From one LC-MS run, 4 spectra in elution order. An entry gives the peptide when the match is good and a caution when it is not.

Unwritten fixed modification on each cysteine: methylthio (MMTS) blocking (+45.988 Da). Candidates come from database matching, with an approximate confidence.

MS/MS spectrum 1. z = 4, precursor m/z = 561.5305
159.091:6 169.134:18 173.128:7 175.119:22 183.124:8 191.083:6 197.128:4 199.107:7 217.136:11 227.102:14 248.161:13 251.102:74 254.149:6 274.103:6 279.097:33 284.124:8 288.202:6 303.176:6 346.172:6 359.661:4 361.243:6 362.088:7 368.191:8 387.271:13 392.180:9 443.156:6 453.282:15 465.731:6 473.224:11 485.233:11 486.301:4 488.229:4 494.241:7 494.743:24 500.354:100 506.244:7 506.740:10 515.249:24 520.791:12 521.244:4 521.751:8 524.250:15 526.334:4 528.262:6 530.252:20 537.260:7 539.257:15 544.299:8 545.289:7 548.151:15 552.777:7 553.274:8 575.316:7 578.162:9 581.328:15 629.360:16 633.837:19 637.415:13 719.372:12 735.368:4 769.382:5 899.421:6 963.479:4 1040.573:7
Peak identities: nothing assigned
Best candidate: not identified
Precursor neutral mass: 2242.093 Da

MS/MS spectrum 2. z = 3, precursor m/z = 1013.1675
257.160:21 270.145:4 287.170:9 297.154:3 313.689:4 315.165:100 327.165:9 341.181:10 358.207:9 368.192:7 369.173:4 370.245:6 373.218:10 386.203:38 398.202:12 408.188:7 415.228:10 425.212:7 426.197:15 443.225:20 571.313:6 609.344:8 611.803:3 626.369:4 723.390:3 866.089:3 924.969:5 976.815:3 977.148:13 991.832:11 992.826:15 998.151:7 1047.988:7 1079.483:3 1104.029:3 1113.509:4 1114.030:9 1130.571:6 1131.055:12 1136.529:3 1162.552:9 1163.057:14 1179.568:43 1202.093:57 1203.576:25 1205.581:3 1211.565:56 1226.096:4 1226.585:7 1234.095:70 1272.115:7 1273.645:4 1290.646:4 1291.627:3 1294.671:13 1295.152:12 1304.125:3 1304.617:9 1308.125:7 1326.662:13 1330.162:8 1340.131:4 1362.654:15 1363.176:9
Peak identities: nothing assigned
Best candidate: unknown
Precursor neutral mass: 3036.481 Da

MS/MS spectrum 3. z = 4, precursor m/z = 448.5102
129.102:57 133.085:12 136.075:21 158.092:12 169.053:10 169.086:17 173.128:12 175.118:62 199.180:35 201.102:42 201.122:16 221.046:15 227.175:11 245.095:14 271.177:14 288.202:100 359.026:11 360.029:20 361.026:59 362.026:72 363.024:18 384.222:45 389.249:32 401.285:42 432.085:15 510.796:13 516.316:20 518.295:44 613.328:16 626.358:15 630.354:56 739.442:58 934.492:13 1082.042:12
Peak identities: nothing assigned
Best candidate: unidentified
Precursor neutral mass: 1790.012 Da

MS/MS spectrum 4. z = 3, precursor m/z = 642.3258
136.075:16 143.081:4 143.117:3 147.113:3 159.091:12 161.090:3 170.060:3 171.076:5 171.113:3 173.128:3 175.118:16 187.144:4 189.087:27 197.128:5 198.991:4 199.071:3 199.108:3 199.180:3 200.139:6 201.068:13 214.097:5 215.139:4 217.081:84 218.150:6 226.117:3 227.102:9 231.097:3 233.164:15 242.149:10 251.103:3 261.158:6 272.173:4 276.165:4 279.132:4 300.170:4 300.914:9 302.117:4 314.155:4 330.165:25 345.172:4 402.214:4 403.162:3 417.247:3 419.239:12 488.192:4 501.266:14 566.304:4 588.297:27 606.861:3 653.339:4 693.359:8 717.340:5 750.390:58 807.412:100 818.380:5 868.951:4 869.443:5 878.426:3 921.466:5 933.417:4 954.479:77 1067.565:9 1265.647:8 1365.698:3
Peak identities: 175.118 (y1); 417.247 (y3); 693.359 (y5); 921.466 (y7); 1265.647 (y10); 868.951 (y14^2); 189.087 (b2); 171.076 (b2-H2O); 302.117 (b3-H2O); 161.090 (a2)
Best candidate: STMLQVSEKDLFELER [0.70]; or another sequence or form [0.30]
Precursor neutral mass: 1923.956 Da

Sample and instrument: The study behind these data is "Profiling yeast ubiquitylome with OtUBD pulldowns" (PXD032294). The sample under study is from Saccharomyces cerevisiae. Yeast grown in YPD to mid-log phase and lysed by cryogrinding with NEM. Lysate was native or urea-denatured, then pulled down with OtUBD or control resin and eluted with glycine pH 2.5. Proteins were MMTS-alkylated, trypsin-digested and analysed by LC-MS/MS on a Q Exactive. The sample: material: whole cell lysate, affinity pulldown eluate; medium: YPD; time: mid-exponential phase. The proteins were cleaved with trypsin. Spectrometer: Q Exactive.